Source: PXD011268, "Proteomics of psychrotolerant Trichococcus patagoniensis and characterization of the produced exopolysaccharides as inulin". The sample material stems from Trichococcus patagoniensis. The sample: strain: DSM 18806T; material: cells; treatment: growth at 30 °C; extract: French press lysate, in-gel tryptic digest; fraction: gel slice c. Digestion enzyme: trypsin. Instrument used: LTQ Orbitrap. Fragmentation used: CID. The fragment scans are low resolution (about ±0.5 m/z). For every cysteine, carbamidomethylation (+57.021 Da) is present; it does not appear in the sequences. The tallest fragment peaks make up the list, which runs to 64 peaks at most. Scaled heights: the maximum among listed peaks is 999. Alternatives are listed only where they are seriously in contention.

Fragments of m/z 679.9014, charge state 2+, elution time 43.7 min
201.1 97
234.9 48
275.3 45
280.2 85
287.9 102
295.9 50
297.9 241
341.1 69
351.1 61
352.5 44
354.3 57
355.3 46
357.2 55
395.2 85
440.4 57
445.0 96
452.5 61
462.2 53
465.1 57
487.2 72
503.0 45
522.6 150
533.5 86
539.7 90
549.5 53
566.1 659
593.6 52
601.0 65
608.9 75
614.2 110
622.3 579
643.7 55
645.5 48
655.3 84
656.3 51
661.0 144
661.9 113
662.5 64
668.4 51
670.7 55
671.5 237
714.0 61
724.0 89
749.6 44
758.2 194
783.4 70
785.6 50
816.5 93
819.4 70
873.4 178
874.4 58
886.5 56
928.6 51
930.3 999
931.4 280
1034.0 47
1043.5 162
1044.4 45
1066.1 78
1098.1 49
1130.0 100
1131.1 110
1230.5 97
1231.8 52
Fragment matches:
- y9, 930.3
- y11^2, 566.1
- y12^2, 622.3
- y9 iso1, 931.4
- b3-H2O, 297.9
- y7, 758.2
- y8, 873.4
- y10, 1043.5
- y10^2, 522.6
- a3, 287.9
- a2, 201.1
- y4, 487.2
- b6, 601.0
- b7, 714.0
- y8 iso1, 874.4
- y3-NH3, 357.2
- y10 iso1, 1044.4
Best match: DLSIGDLASLVKK, probability 0.99
Mods: none
Chemical formula: C60H107N15O20
Calculated mass: 1357.7817 Da
Mass error: +4.8 ppm
Cleavages seen: 8 of 12
Precursor neutral mass: 1357.788 Da
Order not shown by the fragments: A8-S9, L10-K13